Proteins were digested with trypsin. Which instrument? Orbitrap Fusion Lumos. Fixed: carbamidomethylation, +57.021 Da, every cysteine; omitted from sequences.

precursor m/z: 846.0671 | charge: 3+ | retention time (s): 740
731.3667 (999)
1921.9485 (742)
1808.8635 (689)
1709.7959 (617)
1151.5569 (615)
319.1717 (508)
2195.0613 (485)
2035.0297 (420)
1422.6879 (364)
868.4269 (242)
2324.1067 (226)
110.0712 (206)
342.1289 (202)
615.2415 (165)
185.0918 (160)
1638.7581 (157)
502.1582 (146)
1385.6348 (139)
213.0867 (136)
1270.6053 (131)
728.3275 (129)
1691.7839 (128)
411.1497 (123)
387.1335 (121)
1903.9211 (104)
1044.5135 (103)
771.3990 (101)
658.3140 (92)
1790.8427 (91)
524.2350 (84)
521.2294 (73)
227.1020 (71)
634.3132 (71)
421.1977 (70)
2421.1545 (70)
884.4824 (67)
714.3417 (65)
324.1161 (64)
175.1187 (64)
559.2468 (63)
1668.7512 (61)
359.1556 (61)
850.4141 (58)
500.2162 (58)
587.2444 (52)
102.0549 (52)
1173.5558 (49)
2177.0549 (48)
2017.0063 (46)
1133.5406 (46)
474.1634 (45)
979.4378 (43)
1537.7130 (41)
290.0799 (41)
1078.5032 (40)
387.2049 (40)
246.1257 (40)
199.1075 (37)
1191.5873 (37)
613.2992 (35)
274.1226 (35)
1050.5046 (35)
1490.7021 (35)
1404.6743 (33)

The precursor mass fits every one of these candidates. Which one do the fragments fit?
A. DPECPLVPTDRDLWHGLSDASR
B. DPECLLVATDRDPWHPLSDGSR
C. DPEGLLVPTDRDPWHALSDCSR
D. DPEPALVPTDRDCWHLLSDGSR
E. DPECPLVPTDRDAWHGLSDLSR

Answer: B, DPECLLVATDRDPWHPLSDGSR. Per candidate, the matched b and y ions number 8 for A, 25 for B, 6 for C, 10 for D and 8 for E.

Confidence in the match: firm, 99%
Fragment matches: [(102.0549, "imm E"), (110.0712, "imm H"), (175.1187, "y1"), (185.0918, "a2"), (199.1075, "PE-CO internal"), (213.0867, "b2"), (227.1020, "PE internal"), (246.1257, "CL-CO internal"), (274.1226, "CL internal"), (290.0799, "EC internal"), (319.1717, "y3"), (324.1161, "b3-H2O"), (342.1289, "b3"), (387.1335, "PEC internal"), (387.2049, "CLL internal"), (421.1977, "PWH internal"), (474.1634, "a4"), (500.2162, "PECL internal"), (502.1582, "b4"), (521.2294, "y5"), (587.2444, "a5"), (613.2992, "PECLL internal"), (615.2415, "b5"), (634.3132, "y6"), (714.3417, "y7-NH3"), (728.3275, "b6"), (731.3667, "y7"), (850.4141, "y8-H2O"), (868.4269, "y8"), (1133.5406, "y10-H2O"), (1151.5569, "y10"), (1270.6053, "b11"), (1385.6348, "b12"), (1404.6743, "y12-H2O"), (1422.6879, "y12"), (1537.7130, "y13"), (1638.7581, "y14"), (1668.7512, "b14"), (1691.7839, "y15-H2O"), (1709.7959, "y15"), (1790.8427, "y16-H2O"), (1808.8635, "y16"), (1903.9211, "y17-H2O"), (1921.9485, "y17"), (2017.0063, "y18-H2O"), (2035.0297, "y18"), (2177.0549, "y19-H2O"), (2195.0613, "y19"), (2324.1067, "y20"), (2421.1545, "y21")]